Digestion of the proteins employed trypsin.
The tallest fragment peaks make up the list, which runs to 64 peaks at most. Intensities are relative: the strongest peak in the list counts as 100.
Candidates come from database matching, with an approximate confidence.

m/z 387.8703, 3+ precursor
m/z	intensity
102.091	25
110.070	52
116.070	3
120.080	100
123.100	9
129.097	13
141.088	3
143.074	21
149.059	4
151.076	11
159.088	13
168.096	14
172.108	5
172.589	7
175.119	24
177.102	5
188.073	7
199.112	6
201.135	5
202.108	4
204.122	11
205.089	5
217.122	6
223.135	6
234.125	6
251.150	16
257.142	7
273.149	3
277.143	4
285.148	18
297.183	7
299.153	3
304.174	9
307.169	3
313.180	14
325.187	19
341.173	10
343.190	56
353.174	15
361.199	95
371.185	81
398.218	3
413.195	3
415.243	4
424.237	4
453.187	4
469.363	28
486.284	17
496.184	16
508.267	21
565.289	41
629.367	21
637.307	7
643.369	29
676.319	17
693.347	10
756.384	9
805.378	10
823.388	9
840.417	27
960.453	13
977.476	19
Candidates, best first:
- AIHFQGFWR (secure, 99%)
PTMs: none; Formula: C57H76N16O11; Calculated monoisotopic mass: 1160.5879 Da; Intensity explained: 51%; Backbone bonds with an ion: 7 of 8; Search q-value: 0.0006; Observed mass: 1160.589 Da; Specificity: one end was not made by the enzyme
Labelled peaks:
- 120.080: F immonium
- 361.199: y2
- 343.190: y2-H2O
- 110.070: H immonium
- 565.289: y4
- 840.417: y6
- 175.119: y1
- 508.267: y3
- 977.476: y7
- 676.319: y5-NH3
- 251.150: int IH
- 960.453: y7-NH3
- 693.347: y5
- 304.174: b3-H2O
- 823.388: y6-NH3
- 637.307: b6-NH3
- 172.589: y2-NH3(2+)
- 398.218: int IHF
- 413.195: int HFQ